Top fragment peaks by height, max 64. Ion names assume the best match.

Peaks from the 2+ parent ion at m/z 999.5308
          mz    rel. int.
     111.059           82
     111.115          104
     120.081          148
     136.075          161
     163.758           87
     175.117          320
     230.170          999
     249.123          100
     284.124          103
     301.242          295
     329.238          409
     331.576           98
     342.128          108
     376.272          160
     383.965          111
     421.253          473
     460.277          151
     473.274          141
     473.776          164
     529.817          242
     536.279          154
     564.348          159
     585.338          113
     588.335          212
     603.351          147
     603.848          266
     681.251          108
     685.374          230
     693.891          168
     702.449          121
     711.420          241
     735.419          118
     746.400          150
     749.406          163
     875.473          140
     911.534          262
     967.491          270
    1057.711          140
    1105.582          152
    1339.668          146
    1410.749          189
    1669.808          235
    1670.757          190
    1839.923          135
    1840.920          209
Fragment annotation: 175.117: y1 +R; 421.253: y3 +FV; 536.279: y4 +D; 1339.668: y11; 1669.808: y14 +MQA; 329.238: b1 +(+229.16)-V; 460.277: b2 +M; 588.335: b3 +Q; 746.400: b5 +AS; 1105.582: b8-H2O; 301.242: a1; 342.128: internal-PED; 120.081: Imm-F; 136.075: Imm-Y; 230.170: tag ion
ID: (+229.16)-VMQASLTYLPEDFVR
Posterior probability: 99%
Competing matches: none close
Theoretical neutral mass: 1997.0495 Da
Bonds covered: 8 of 14
Measured neutral mass: 1997.047 Da

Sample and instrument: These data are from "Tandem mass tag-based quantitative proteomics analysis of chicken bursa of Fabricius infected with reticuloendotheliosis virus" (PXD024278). The analysed material came from Gallus gallus. Sample details: strain: specific-pathogen-free chicken; material: bursa of Fabricius; fraction: 5. Protease for the digest: trypsin. Fragmentation: HCD; instrument: Q Exactive Plus.